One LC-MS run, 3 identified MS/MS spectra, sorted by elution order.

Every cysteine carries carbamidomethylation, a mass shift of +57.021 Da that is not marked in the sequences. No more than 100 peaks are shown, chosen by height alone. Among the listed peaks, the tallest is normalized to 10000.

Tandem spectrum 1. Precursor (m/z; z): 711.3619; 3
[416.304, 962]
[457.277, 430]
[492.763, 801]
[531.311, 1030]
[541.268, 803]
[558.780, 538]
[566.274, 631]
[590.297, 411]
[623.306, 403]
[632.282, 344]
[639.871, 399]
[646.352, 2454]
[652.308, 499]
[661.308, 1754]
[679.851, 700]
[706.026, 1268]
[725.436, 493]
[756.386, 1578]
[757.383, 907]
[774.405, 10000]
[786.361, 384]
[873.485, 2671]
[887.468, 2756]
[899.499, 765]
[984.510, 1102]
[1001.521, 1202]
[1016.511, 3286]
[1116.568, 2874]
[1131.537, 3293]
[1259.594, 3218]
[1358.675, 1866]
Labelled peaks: {"416.30": "y3", "646.35": "y5", "774.41": "y6", "873.49": "y7", "1116.57": "y9", "558.78": "y9(2+)", "623.31": "y10(2+)", "679.85": "y11(2+)", "887.47": "b8", "1016.51": "b9", "1131.54": "b10", "566.27": "b10(2+)", "1259.59": "b11", "1358.68": "b12", "984.51": "y8-17", "492.76": "y8-17(2+)"}
Peptide: KGMSQLELEDQVQDDLKR
Estimated probability: 0.90
Lower-ranked matches: none
Elemental formula: C88H150N26O33S | Cleavages seen: 8 of 17 | Stretches of unproven order: K1-E7, L16-R18

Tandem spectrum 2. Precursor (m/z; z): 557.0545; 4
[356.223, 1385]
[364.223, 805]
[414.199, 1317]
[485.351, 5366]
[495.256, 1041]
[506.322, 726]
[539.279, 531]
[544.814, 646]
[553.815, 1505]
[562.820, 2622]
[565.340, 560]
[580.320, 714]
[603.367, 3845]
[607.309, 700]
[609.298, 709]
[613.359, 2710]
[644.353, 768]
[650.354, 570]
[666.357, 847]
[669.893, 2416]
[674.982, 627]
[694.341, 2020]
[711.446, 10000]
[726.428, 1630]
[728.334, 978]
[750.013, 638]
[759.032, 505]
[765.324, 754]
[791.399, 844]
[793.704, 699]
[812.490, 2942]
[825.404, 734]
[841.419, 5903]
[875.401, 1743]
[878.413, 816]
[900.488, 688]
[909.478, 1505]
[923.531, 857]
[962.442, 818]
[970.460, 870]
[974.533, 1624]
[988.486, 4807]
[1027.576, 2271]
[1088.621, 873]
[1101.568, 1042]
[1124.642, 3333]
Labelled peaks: {"485.35": "y4", "711.45": "y6", "356.22": "y6(2+)", "812.49": "y7", "1027.58": "y9", "1124.64": "y10", "562.82": "y10(2+)", "909.48": "y16(2+)", "495.26": "b4", "825.40": "b7", "988.49": "b8", "1101.57": "b9", "923.53": "y8-17", "553.82": "y10-18(2+)", "900.49": "y16-18(2+)", "970.46": "b8-18", "414.20": "internal PSQT", "565.34": "internal PEPLK"}
Peptide: IFFSDKSYLPSQTPEPLKK
Estimated probability: 0.99
Lower-ranked matches: none
Elemental formula: C105H161N23O30 | Cleavages seen: 9 of 18 | Stretches of unproven order: I1-F3, D5-S7, S11-Q12, P14-E15, P16-K19

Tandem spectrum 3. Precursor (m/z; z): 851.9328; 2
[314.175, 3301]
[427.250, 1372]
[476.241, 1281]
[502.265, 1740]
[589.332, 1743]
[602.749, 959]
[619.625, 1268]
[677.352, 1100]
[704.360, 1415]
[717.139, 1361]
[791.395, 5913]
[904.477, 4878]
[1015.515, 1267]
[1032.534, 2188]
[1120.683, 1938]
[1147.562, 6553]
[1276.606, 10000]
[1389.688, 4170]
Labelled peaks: {"589.33": "y5", "704.36": "y6", "791.40": "y7", "904.48": "y8", "1032.53": "y9", "1147.56": "y10", "1276.61": "y11", "1389.69": "y12", "314.18": "b3", "1015.52": "y9-17"}
Peptide: IAELEDQLSDLTAER
Estimated probability: 0.99
Lower-ranked matches: none
Elemental formula: C71H119N19O29 | Cleavages seen: 8 of 14 | Stretches of unproven order: I1-E3, L11-R15

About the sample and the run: Species sampled: Arabidopsis thaliana. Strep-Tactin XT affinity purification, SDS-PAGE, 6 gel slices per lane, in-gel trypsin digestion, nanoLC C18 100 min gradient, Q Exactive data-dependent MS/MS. Sample details: material: rosette leaf, StrepTactin affinity eluate. Enzyme: trypsin. Recorded on Q Exactive.